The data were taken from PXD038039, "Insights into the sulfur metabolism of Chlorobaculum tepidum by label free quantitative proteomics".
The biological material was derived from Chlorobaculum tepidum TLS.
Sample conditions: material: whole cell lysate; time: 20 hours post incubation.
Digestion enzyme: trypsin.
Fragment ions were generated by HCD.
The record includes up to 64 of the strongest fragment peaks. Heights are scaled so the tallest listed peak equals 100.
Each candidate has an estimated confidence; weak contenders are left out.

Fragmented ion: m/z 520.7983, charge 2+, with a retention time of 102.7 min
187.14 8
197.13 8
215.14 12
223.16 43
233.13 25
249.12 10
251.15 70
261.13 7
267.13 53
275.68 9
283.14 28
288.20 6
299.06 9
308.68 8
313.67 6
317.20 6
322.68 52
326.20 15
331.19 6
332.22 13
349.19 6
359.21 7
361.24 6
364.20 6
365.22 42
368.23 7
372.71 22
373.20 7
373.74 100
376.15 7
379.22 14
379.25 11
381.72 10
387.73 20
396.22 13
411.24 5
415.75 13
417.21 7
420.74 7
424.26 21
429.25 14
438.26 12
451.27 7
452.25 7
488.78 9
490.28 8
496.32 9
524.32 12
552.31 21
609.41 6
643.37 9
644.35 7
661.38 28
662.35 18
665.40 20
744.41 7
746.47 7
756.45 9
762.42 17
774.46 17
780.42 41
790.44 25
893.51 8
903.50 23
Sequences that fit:
1) HLKPGQITF, 98%
Modifications: none; Molecular formula: C49H77N13O12; Theoretical neutral mass: 1039.5815 Da; Mass error: +0.6 ppm; Share of listed intensity explained: 45%; Observed mass: 1039.582 Da; Peptide ends: one end was not made by the enzyme; Stretches of unproven order: H1-L2, P4-Q6
Fragment ions: 267.13 (y_2), 662.35 (y_6), 790.44 (y_7), 251.15 (b_2), 379.25 (b_3), 661.38 (b_6), 331.19 (b_6(2+)), 774.46 (b_7), 387.73 (b_7(2+)), 438.26 (b_8(2+)), 249.12 (y_2-H2O), 361.24 (b_3-H2O), 643.37 (b_6-H2O), 644.35 (b_6-NH3), 322.68 (b_6-NH3(2+)), 756.45 (b_7-H2O), 379.22 (b_7-NH3(2+)), 429.25 (b_8-H2O(2+)), 223.16 (a_2), 746.47 (a_7), 283.14 (int. PGQ), 396.22 (int. PGQI), 411.24 (int. KPGQ)